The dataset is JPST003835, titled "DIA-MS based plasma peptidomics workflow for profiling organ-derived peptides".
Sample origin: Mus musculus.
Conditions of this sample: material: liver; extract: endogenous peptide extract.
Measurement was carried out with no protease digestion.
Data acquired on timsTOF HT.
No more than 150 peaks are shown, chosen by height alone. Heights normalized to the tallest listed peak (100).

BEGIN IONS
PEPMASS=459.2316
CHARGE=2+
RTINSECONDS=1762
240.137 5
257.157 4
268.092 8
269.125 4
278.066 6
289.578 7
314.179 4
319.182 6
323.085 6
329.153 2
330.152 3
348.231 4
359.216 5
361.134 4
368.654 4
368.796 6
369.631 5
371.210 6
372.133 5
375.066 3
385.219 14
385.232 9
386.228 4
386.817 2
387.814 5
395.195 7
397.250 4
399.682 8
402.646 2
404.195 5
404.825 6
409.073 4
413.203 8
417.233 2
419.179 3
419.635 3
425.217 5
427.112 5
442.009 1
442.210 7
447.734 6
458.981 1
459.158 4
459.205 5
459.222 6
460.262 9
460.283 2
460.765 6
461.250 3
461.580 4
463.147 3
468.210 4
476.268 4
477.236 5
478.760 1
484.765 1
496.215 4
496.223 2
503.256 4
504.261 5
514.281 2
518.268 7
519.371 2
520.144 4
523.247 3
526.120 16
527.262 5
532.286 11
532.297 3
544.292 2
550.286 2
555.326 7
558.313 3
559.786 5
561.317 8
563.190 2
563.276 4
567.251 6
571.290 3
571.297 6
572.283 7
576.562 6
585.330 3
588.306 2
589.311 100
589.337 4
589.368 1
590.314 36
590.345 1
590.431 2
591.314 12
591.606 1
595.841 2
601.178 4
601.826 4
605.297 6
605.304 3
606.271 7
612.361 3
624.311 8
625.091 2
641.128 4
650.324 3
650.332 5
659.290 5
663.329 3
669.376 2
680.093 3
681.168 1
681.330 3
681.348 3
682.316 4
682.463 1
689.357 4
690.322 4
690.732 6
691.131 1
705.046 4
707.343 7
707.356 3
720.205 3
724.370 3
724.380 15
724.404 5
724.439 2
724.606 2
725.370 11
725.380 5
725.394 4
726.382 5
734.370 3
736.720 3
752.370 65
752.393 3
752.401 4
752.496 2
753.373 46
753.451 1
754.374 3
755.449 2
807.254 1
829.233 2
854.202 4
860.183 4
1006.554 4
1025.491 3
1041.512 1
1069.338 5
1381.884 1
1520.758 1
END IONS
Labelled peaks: 329.15: y2; 257.16: b3; 314.18: b4; 385.22: b5; 532.29: b6; 589.31: b7; 752.37: b8; 240.14: b3-NH3; 514.28: b6-H2O; 571.30: b7-H2O; 572.28: b7-NH3; 734.37: b8-H2O; 724.37: a8; 590.31: b7 iso1; 591.31: b7 iso2
Candidates, best first:
1. KGAGAFGYF (near certain, 99%)
Error: +4.7 ppm
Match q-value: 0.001
Stretches of unproven order: K1-A3